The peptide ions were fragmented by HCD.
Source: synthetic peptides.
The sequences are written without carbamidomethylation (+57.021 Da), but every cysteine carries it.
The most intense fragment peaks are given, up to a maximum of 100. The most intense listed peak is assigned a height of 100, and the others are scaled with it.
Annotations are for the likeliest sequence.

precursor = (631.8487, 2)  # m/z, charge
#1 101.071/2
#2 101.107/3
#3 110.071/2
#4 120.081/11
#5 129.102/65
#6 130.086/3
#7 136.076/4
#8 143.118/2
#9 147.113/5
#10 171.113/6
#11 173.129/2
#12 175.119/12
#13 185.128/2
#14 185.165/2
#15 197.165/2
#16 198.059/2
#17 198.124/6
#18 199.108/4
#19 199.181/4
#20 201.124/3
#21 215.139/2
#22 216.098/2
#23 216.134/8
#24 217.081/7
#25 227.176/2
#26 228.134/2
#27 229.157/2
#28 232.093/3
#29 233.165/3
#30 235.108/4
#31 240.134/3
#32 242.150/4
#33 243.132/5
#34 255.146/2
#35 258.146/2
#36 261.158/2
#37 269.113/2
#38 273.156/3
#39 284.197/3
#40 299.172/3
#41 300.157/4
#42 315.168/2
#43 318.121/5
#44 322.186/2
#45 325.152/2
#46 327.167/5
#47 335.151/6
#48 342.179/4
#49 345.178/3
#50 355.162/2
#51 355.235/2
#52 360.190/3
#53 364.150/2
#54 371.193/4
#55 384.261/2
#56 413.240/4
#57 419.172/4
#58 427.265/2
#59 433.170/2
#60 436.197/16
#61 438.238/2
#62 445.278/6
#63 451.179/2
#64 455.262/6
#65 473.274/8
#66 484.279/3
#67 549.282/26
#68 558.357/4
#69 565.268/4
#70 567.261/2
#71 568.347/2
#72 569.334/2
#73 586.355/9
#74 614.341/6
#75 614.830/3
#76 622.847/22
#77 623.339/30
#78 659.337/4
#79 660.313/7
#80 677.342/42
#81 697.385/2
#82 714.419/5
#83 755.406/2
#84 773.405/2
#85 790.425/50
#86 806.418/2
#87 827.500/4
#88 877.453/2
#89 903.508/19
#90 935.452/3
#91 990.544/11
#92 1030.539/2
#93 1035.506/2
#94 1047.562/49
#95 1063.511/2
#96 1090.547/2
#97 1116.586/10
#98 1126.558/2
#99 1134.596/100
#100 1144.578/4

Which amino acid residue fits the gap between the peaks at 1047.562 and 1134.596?
Peak-to-peak difference 87.034; matches serine (S), residue mass 87.032.

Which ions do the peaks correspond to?
175.119 (y1 +R) | 335.151 (y2 +C) | 436.197 (y3 +T) | 549.282 (y4 +L) | 677.342 (y5 +Q) | 790.425 (y6 +L) | 903.508 (y7 +L) | 990.544 (y8 +S) | 1047.562 (y9 +G) | 1134.596 (y10 +S) | 216.134 (b2 +KS) | 273.156 (b3 +G) | 360.190 (b4 +S) | 473.274 (b5 +L) | 586.355 (b6 +L) | 714.419 (b7 +Q) | 827.500 (b8 +L) | 318.121 (y2-NH3) | 419.172 (y3-NH3) | 659.337 (y5-H2O) | 660.313 (y5-NH3) | 773.405 (y6-NH3) | 1030.539 (y9-NH3) | 1116.586 (y10-H2O) | 198.124 (b2-H2O) | 199.108 (b2-NH3) | 255.146 (b3-H2O) | 342.179 (b4-H2O) | 455.262 (b5-H2O) | 228.134 (b5-H2O^2) | 568.347 (b6-H2O) | 569.334 (b6-NH3) | 697.385 (b7-NH3) | 101.107 (a1) | 445.278 (a5) | 622.847 (prec-H2O^2) | 623.339 (prec-NH3^2) | 173.129 (internal-SL-CO) | 199.181 (internal-LL-CO) | 201.124 (internal-SL) | 215.139 (internal-LT) | 227.176 (internal-LL) | 232.093 (internal-SGS) | 240.134 (internal-GSL-H2O) | 242.150 (internal-LQ) | 258.146 (internal-GSL) | 345.178 (internal-SGSL) | 355.235 (internal-LLQ) | 101.071 (immonium Q)

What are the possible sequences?
KSGSLLQLTCR (almost certain, 99%)

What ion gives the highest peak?
What appears at m/z 1134.596 is y10, namely the last 10 residues (SGSLLQLTCR), charge 1+.

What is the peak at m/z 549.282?
What appears at m/z 549.282 is y4, namely the last 4 residues (LTCR), charge 1+.

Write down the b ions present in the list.
b2, b3, b4, b5, b6, b7 and b8.